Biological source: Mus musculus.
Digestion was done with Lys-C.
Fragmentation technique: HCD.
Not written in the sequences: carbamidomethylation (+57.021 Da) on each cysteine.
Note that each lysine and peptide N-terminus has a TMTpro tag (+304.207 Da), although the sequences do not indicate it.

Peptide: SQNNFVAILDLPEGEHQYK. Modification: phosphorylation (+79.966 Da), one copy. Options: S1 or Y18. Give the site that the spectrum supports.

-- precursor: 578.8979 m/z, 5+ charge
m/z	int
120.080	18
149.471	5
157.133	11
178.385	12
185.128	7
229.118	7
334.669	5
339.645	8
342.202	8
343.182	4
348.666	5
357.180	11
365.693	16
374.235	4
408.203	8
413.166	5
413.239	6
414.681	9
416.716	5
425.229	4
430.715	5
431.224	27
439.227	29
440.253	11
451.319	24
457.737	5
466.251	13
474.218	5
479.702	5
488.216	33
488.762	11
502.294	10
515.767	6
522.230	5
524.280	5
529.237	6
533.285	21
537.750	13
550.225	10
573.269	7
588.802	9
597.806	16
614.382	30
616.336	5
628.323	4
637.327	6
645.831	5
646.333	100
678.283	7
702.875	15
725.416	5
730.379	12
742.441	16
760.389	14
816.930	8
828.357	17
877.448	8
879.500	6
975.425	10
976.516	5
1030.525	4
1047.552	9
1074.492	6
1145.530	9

With the modification at S1, the peptide reads S[Phospho]QNNFVAILDLPEGEHQYK. The observation of y(8) 3+ at 431.224, y(2) at 614.382 and y(8) 2+ at 646.333 is consistent with S1 and inconsistent with Y18.

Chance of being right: 99%
Fragment ions: y(8) 2+ 646.333, y(2) 614.382, y(8) 3+ 431.224, y(1) 451.319, y(6) 2+ 533.285, imm(F) 120.080, b(4) 828.357, y(3) 742.441, y(7) 2+ 597.806, y(9) 2+ 702.875, y(10) 2+ 760.389, b(4)-H3PO4 730.379, y(4) 2+ 440.253, internal-AI-CO 157.133, internal-PEGEH 550.225, b(2)-H3PO4 502.294, b(5) 975.425, b(7)-H3PO4 1047.552, b(7) 1145.530, y(7)-H2O 2+ 588.802, b(5)-H3PO4 877.448, internal-ILD 342.202, y(11) 2+ 816.930, internal-PEGEHQ 678.283, internal-LD 229.118, internal-AI 185.128, b(6) 1074.492, y(8)-H2O 2+ 637.327, y(4) 879.500, internal-AILD 413.239, b(6)-H3PO4 976.516, y(3)-NH3 725.416, y(6)-H2O 2+ 524.280, internal-PEGE 413.166, b(3)-H3PO4 616.336